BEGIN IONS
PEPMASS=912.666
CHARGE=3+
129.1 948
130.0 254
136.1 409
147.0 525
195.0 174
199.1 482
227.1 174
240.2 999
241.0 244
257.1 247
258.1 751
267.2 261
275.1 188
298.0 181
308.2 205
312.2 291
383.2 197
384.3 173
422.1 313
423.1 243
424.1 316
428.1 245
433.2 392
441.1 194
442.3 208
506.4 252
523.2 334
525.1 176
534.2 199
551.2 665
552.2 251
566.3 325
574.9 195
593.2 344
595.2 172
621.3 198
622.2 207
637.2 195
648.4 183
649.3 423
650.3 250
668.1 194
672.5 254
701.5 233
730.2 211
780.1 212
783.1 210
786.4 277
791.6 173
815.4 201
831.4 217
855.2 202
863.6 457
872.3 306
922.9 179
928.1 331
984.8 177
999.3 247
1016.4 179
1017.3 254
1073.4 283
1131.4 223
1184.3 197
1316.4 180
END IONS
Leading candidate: not identified

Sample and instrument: The biological material was derived from Mus musculus. Sample details: material: endothelial cells; extract: phosphopeptide enrichment, TiO2. Instrument | Orbitrap Fusion Lumos. The fragment scans are low resolution (about ±0.5 m/z).